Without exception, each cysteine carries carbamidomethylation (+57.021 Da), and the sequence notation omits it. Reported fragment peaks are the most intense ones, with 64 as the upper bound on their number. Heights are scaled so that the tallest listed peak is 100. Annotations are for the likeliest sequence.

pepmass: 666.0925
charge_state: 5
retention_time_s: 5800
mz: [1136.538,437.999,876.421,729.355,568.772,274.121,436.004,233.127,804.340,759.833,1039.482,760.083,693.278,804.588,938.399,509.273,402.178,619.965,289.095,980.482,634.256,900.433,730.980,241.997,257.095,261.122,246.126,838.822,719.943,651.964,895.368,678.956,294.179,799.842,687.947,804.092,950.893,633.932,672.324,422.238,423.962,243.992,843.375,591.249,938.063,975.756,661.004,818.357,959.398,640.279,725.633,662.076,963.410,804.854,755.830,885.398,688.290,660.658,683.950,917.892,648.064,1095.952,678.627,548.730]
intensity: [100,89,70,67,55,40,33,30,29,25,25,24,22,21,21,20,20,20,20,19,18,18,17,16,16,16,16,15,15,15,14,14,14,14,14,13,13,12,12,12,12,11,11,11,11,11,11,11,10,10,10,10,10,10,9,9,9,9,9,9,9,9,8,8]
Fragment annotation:
294.179,y2 +FK
422.238,y4 +GA
509.273,y5 +S
672.324,y6 +Y
729.355,y7 +G
876.421,y8 +F
1039.482,y9 +Y
1136.538,y10 +P
568.772,y10(2+)
917.892,y16(2+)
938.063,y25(3+)
975.756,y26(3+) +L
274.121,b2 +LC
402.178,b3 +Q
1095.952,b19(2+)
730.980,b19(3+)
246.126,a2
289.095,internal CAG
938.399,y25(3+) 13C
Top candidate: LCQLCAGKGTDKCACSNHEPYFGYSGAFK [0.90]
Modified residues: only the fixed ones | Chemical formula: C142H212N40O45S4 | Monoisotopic mass: 3325.4413 Da | Precursor error: -4.6 ppm | Protein's organism: Bos taurus | Neutral mass: 3325.426 Da | Residues the ladder does not order: L1-C2, C5-C13, A14-E19, G26-A27, F28-K29

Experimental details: Species in the dataset: Homo sapiens and Mus musculus. Digestion enzyme: trypsin. The instrument was Q Exactive.